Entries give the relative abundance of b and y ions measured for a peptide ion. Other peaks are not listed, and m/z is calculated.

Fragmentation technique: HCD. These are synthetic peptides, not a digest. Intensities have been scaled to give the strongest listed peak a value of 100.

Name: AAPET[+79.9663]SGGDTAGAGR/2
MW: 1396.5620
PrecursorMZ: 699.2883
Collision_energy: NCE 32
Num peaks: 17
143.081 2 b2+
175.119 2 y1+
232.140 4 y2+
240.134 2 b3+
303.178 1 y3+
360.199 6 y4+
369.177 1 b4+
431.236 4 y5+
532.284 12 y6+
628.251 100 y13++
647.311 3 y7+
663.770 4 y14++
704.332 7 y8+
761.354 25 y9+
848.386 23 y10+
1029.400 4 y11+
1255.495 2 y13+

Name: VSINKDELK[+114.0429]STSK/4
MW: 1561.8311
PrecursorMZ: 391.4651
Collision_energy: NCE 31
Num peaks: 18
147.113 38 y1+
187.108 23 b2+
234.145 41 y2+
335.193 25 y3+
383.875 3 y9+++
389.227 4 y6++
422.225 100 y4+
575.309 55 y9++
632.331 65 y10++
657.357 4 b6+
664.362 38 y5+
665.354 11 b11++
688.873 8 y11++
777.446 12 y6+
786.399 8 b7+
906.489 15 y7+
1021.516 36 y8+
1149.611 3 y9+

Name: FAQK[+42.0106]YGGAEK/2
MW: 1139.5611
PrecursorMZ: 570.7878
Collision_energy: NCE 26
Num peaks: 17
147.113 11 y1+
219.113 42 b2+
276.155 7 y2+
347.171 18 b3+
397.706 3 y7++
404.214 10 y4+
461.235 54 y5+
461.735 84 y8++
497.254 38 y9++
517.277 22 b4+
624.299 100 y6+
680.340 6 b5+
737.362 1 b6+
794.404 87 y7+
865.420 2 b8+
922.463 66 y8+
993.500 22 y9+

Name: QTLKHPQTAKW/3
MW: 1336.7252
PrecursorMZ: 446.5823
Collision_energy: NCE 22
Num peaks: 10
205.097 15 y1+
365.698 100 y6++
434.227 4 y7++
498.275 7 y8++
505.277 7 y4+
554.817 19 y9++
567.325 19 b10++
605.341 11 y10++
608.352 11 b5+
730.388 4 y6+

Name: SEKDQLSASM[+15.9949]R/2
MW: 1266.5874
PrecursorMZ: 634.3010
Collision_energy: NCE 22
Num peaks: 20
175.119 7 y1+
217.082 2 b2+
322.154 3 y2+
345.177 8 b3+
409.186 14 y3+
460.204 28 b4+
480.223 14 y4+
526.264 100 y9++
567.255 56 y5+
588.262 18 b5+
590.785 4 y10++
680.340 26 y6+
701.346 32 b6+
788.378 4 b7+
808.398 22 y7+
859.416 15 b8+
923.425 45 y8+
946.448 3 b9+
1051.520 4 y9+
1093.483 3 b10+

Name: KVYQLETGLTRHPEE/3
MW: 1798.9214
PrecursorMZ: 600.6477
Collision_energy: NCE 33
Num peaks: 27
148.060 11 y1+
228.171 16 b2+
277.103 11 y2+
374.156 100 y3+
384.685 3 y6++
441.227 3 y7++
469.738 8 y8++
511.215 5 y4+
519.293 11 b4+
520.262 18 y9++
584.783 8 y10++
632.377 11 b5+
641.325 16 y11++
645.364 21 b11++
667.316 13 y5+
713.894 34 b12++
761.419 8 b6+
768.363 29 y6+
786.886 47 y13++
826.941 3 b14++
836.420 26 y14++
881.448 8 y7+
919.488 5 b8+
938.469 24 y8+
1039.517 26 y9+
1168.559 16 y10+
1281.643 8 y11+

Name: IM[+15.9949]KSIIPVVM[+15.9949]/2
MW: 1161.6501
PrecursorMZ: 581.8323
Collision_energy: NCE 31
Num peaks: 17
166.053 100 y1+
261.127 12 b2+
265.122 98 y2+
364.190 3 y3+
389.222 4 b3+
400.241 4 b7++
449.775 9 b8++
461.243 90 y4+
476.254 5 b4+
499.309 3 b9++
574.327 6 y5+
589.338 14 b5+
702.422 31 b6+
799.475 2 b7+
898.543 25 b8+
902.538 4 y8+
997.611 13 b9+

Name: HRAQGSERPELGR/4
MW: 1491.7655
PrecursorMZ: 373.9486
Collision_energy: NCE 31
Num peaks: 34
147.587 35 b2++
175.119 22 y1+
183.106 5 b3++
232.140 23 y2+
247.135 16 b4++
275.646 8 b5++
286.164 15 y5++
294.167 9 b2+
308.158 18 b8+++
315.170 1 y8+++
319.162 13 b6++
340.509 2 b9+++
345.224 43 y3+
364.214 26 y6++
365.204 22 b3+
383.523 16 b10+++
383.683 20 b7++
421.218 7 b11+++
428.735 25 y7++
440.225 10 b12+++
452.576 100 y12+++
461.734 3 b8++
472.251 40 y8++
474.267 15 y4+
493.263 7 b4+
500.762 81 y9++
550.284 5 b5+
564.791 10 y10++
571.320 54 y5+
574.781 13 b10++
600.310 30 y11++
631.323 2 b11++
637.316 3 b6+
766.359 3 b7+

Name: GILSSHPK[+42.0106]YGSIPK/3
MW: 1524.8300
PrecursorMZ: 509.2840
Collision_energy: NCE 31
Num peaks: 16
147.113 8 y1+
171.113 24 b2+
244.166 84 y2+
284.197 3 b3+
357.250 2 y3+
466.266 13 y8++
501.303 3 y5+
534.795 17 y9++
578.311 12 y10++
621.828 50 y11++
664.366 6 y6+
678.370 100 y12++
692.373 3 b7+
834.472 3 y7+
931.525 48 y8+
1068.584 1 y9+